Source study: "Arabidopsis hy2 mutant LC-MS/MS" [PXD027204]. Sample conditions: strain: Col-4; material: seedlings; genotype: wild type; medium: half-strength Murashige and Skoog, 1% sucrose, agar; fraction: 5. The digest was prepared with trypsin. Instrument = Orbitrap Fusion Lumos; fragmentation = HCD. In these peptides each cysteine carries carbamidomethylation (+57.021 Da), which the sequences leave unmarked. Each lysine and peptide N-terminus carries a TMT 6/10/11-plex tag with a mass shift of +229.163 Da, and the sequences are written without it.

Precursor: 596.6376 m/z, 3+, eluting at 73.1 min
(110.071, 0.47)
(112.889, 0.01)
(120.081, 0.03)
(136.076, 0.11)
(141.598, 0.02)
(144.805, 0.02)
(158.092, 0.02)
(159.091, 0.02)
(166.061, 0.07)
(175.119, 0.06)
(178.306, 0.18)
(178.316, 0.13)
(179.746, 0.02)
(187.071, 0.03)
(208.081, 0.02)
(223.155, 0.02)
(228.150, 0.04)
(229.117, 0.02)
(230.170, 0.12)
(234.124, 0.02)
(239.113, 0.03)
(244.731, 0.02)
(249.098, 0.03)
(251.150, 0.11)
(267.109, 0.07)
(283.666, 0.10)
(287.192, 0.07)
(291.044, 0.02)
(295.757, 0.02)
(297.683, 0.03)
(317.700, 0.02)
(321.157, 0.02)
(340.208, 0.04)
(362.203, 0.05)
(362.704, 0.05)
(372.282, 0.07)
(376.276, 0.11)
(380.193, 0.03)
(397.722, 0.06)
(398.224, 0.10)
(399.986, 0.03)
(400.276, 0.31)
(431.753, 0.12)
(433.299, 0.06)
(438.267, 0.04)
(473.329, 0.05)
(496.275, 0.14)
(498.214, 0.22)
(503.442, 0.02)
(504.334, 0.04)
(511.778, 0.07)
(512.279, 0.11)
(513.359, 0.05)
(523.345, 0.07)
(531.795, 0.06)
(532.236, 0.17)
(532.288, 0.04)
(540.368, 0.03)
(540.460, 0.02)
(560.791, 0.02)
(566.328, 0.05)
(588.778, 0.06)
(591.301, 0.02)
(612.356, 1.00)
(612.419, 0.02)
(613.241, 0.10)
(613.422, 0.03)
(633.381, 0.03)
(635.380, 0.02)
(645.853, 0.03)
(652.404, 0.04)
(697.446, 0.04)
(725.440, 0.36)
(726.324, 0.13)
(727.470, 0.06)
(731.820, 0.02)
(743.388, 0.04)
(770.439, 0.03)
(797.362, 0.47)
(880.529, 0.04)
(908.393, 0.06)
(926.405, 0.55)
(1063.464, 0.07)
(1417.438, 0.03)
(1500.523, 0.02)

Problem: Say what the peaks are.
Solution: 175.12: y1, 498.21: y3, 613.24: y4, 726.32: y5, 797.36: y6, 926.41: y7, 1063.46: y8, 532.24: y8++, 588.78: y9++, 287.19: b1, 400.28: b2, 612.36: b4, 725.44: b5, 431.75: b6++, 496.28: b7++, 531.80: b8++, 645.85: b10++, 158.09: y1-NH3, 321.16: y2-NH3, 908.39: y7-H2O, 372.28: a2, 697.45: a5, 223.16: internal IH-CO, 229.12: internal DI, 239.11: internal HE-CO, 249.10: internal HE-H2O, 251.15: internal IH, 267.11: internal HE, 380.19: internal IHE, 110.07: imm. H, 136.08: imm. Y, 230.17: intact tag

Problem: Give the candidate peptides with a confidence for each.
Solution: GIPDIHEAIDCYR - confident